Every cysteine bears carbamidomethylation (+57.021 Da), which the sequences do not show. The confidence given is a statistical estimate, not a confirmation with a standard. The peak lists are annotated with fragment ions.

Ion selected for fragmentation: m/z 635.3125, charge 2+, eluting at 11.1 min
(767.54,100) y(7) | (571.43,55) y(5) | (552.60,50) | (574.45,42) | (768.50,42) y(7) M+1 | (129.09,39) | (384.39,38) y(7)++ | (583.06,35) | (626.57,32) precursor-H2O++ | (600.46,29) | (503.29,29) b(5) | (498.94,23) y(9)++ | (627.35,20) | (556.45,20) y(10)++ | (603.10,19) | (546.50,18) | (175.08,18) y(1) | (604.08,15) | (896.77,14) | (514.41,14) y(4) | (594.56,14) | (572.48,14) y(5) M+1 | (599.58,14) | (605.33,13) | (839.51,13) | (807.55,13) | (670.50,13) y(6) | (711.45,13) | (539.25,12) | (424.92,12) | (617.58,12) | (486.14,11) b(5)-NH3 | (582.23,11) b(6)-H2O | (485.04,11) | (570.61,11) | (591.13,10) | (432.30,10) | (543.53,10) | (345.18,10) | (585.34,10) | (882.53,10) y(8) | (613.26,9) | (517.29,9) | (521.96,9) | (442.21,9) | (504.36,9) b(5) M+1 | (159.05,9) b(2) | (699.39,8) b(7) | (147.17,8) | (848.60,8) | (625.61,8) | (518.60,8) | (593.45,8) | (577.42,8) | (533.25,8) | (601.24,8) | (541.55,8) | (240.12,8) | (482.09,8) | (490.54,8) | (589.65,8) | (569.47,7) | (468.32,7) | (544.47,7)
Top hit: ASDNDPVGPNKR
Conf.: very high
Close rivals: none
Molecular formula: C51H84N18O20 | Mass error: -0.4 ppm | Explained intensity: 42% | Cleavages seen: 8 of 11 | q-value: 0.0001

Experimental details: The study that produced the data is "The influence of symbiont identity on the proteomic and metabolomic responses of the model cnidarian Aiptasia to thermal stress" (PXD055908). The sample derives from Exaiptasia diaphana. Sample conditions: material: host tissue fraction (symbionts removed). Digestion: trypsin. Measured on Orbitrap Fusion Lumos (HCD). Low-resolution MS/MS; allow 0.5 m/z on fragment masses.